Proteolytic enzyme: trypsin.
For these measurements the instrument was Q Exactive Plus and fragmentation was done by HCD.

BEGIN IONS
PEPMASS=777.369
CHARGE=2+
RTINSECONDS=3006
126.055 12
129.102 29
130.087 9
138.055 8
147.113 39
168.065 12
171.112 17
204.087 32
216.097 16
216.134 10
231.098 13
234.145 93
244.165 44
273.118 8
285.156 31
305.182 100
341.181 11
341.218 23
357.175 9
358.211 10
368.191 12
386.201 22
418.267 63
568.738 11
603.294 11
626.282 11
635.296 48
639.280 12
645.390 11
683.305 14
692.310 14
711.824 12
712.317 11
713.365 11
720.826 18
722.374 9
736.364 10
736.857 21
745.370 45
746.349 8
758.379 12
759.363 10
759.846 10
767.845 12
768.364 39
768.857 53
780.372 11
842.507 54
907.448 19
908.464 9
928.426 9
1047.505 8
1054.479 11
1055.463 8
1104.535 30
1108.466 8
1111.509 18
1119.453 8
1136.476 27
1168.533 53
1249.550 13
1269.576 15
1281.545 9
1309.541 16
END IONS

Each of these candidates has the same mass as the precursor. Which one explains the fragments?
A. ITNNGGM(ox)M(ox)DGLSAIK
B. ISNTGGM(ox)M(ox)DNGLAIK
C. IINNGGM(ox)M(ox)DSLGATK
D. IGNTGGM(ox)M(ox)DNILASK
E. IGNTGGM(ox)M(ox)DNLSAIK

The answer is IGNTGGM(ox)M(ox)DNILASK, option D. Matching b and y ions: 6 for A, 2 for B, 3 for C, 18 for D and 15 for E.

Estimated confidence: high, 99%
Peak labels: y3 (305.18), y2 (234.15), y4 (418.27), parent-NH3^2 (768.86), y11 (1168.53), y12^2 (635.30), parent-CH4SO^2 (745.37), parent-H2O^2 (768.36), y1 (147.11), b3 (285.16), y11-CH4SO (1104.54), y1-H2O (129.10), b11 (1136.48), internal NIL (341.22), b4 (386.20), y8 (907.45), y10 (1111.51), y14^2 (720.83), b2 (171.11), internal NT (216.10), y12 (1269.58), y13^2 (692.31), y13-H2O^2 (683.31), b12 (1249.55), y14-H2O^2 (711.82), b4-H2O (368.19), y12-CH4SO^2 (603.29), y12-H2O^2 (626.28), y6 (645.39), y14-NH3^2 (712.32), y9 (1054.48), a4 (358.21), y2-H2O (216.13), y1-NH3 (130.09), b11-NH3 (1119.45), internal GNT (273.12)